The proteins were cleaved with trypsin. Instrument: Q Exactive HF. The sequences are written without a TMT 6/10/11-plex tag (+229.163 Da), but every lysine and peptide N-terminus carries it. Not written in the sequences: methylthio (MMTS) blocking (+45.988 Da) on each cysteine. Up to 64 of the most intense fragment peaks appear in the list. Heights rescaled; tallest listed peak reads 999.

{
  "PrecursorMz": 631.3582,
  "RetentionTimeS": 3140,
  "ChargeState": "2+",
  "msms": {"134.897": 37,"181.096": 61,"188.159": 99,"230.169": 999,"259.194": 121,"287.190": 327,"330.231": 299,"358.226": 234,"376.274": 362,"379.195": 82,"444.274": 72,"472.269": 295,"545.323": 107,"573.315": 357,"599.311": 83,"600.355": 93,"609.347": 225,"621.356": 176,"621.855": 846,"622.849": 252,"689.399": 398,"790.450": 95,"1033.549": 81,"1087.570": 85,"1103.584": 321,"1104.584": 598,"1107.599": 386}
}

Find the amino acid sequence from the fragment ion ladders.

The precursor sits at m/z 631.3582 with charge 2+, so the neutral mass is 1260.702 Da.

The y series goes from the C-terminus, and its starting value is water plus a proton (19.018):
y1 376.274: +357.256 = K(+229.16)
y(n) 689.399: +313.125 = a gap (residues unknown)
y(n) 790.450: +101.051 = T
How far from the last y ion to MH+? 471.26 = a gap that could be N + Q, after taking off the terminal +229.16

b-ion series, N-terminus onward, starting at 1.007 (a proton):
b1 287.190: +286.183 = G with the terminal +229.16
b2 358.226: +71.036 = A
b3 472.269: +114.043 = N
b4 573.315: +101.046 = T

These steps get as far as GANT[gap 313.125]K, leaving the gaps open.

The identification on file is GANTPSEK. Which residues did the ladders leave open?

- PSE: calculated 313.127, observed 313.125
The whole peptide comes to 1260.708 Da, against 1260.702 measured.

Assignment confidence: 99%
Fragment matches:
y1 +K: 376.274
y4 +PSE: 689.399
y5 +T: 790.450
b1 +G: 287.190
b2 +A: 358.226
b3 +N: 472.269
b4 +T: 573.315
a1: 259.194
a2: 330.231
a3: 444.274
a4: 545.323
p-17^2+: 622.849
tag ion: 230.169